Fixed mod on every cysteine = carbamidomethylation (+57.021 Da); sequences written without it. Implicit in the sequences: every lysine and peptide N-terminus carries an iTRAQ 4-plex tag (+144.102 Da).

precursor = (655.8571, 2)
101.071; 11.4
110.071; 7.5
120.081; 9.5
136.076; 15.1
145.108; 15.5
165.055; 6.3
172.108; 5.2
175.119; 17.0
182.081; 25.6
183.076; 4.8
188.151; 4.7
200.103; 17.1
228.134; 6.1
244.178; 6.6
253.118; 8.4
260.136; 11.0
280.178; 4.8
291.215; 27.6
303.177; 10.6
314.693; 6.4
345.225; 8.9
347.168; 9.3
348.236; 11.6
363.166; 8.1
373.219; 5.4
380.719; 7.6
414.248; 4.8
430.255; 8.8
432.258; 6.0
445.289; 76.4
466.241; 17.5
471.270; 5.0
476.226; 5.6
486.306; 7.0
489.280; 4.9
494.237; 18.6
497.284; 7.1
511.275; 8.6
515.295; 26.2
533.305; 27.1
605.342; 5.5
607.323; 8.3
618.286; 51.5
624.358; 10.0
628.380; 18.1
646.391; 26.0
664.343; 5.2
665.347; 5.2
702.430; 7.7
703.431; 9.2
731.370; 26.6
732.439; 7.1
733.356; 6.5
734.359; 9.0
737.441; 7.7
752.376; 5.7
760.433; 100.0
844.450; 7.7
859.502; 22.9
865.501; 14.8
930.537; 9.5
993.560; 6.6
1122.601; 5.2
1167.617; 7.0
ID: VSTTLNVAQAY - very high
Formula: C55[13C]3H95N14[15N]O19
Calculated monoisotopic mass: 1309.7000 Da
Explained intensity: 39%
Bond coverage: 9 of 10
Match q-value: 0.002
Source protein: Unconventional myosin-Ib (Myo1b, P46735)
Location: 336-346
Species: Mus musculus
Observed mass: 1309.700 Da
Cleavage: one end was not made by the enzyme
Order not shown by the fragments: S2-T3
What each peak is:
101.071; 11.4 [Imm-Q]
110.071; 7.5 [none]
120.081; 9.5 [none]
136.076; 15.1 [Imm-Y]
145.108; 15.5 [intact tag]
165.055; 6.3 [none]
172.108; 5.2 [none]
175.119; 17.0 [none]
182.081; 25.6 [y(1)]
183.076; 4.8 [none]
188.151; 4.7 [none]
200.103; 17.1 [none]
228.134; 6.1 [none]
244.178; 6.6 [b(1)]
253.118; 8.4 [y(2)]
260.136; 11.0 [none]
280.178; 4.8 [none]
291.215; 27.6 [none]
303.177; 10.6 [none]
314.693; 6.4 [none]
345.225; 8.9 [none]
347.168; 9.3 [none]
348.236; 11.6 [none]
363.166; 8.1 [y(3)-18]
373.219; 5.4 [none]
380.719; 7.6 [none]
414.248; 4.8 [b(3)-18]
430.255; 8.8 [none]
432.258; 6.0 [b(3)]
445.289; 76.4 [none]
466.241; 17.5 [none]
471.270; 5.0 [none]
476.226; 5.6 [none]
486.306; 7.0 [none]
489.280; 4.9 [none]
494.237; 18.6 [none]
497.284; 7.1 [none]
511.275; 8.6 [none]
515.295; 26.2 [b(4)-18]
533.305; 27.1 [b(4)]
605.342; 5.5 [none]
607.323; 8.3 [none]
618.286; 51.5 [none]
624.358; 10.0 [none]
628.380; 18.1 [b(5)-18]
646.391; 26.0 [b(5)]
664.343; 5.2 [none]
665.347; 5.2 [none]
702.430; 7.7 [none]
703.431; 9.2 [none]
731.370; 26.6 [none]
732.439; 7.1 [a(6)]
733.356; 6.5 [none]
734.359; 9.0 [none]
737.441; 7.7 [none]
752.376; 5.7 [none]
760.433; 100.0 [b(6)]
844.450; 7.7 [none]
859.502; 22.9 [b(7)]
865.501; 14.8 [none]
930.537; 9.5 [b(8)]
993.560; 6.6 [none]
1122.601; 5.2 [none]
1167.617; 7.0 [none]

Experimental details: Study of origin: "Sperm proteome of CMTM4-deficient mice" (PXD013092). The specimen is from Mus musculus. Recorded for this sample: material: sperm; itraq mix: Cmtm4 knockout and wild type. The protein sample was treated with trypsin for digestion. Instrument used: Q Exactive.